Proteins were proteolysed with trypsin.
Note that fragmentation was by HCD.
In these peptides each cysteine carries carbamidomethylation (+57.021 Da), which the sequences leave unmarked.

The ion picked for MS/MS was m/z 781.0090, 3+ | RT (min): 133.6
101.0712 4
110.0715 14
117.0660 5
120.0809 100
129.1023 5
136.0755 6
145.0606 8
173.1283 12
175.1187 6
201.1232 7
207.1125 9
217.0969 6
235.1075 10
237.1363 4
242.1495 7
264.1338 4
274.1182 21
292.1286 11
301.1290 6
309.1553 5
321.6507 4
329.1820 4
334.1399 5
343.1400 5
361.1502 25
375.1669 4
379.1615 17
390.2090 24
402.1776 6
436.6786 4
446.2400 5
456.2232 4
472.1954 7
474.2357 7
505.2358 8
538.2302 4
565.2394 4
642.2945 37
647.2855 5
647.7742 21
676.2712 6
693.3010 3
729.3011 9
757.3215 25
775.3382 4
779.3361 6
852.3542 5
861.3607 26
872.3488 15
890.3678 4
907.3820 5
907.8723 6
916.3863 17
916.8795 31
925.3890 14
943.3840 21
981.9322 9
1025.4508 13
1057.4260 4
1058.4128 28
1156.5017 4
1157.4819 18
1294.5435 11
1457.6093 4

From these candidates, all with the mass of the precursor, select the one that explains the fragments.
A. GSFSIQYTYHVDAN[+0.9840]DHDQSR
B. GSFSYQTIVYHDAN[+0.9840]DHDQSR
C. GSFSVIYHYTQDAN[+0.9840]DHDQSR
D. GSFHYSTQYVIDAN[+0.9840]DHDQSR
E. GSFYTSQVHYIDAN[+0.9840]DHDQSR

(A)
Ion matches (b and y): 23 for A, 18 for B, 16 for C, 15 for D and 15 for E.

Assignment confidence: 99%
Fragment assignments: 101.0712 [immonium Q], 110.0715 [immonium H], 117.0660 [a2], 120.0809 [immonium F], 136.0755 [immonium Y], 145.0606 [b2], 173.1283 [int. SI-CO], 175.1187 [y1], 201.1232 [int. SI], 207.1125 [int. SF-CO], 217.0969 [int. SF-H2O], 235.1075 [int. SF], 237.1363 [int. HV], 242.1495 [int. IQ], 264.1338 [a3], 274.1182 [b3-H2O], 292.1286 [b3], 301.1290 [int. YH], 321.6507 [y5 2+], 329.1820 [int. SIQ], 361.1502 [b4-H2O], 379.1615 [b4], 390.2090 [y3], 402.1776 [int. TYH], 436.6786 [y7 2+], 472.1954 [y8 2+], 474.2357 [b5-H2O], 505.2358 [y4], 565.2394 [int. YTYH], 642.2945 [y5], 647.7742 [y11 2+], 729.3011 [y12 2+], 757.3215 [y6], 775.3382 [prec-NH3 3+], 852.3542 [y14-H2O 2+], 861.3607 [y14 2+], 872.3488 [y7], 916.3863 [y15-H2O 2+], 916.8795 [y15-NH3 2+], 925.3890 [y15 2+], 943.3840 [y8], 981.9322 [y16 2+], 1025.4508 [y17 2+], 1058.4128 [y9], 1157.4819 [y10], 1294.5435 [y11], 1457.6093 [y12]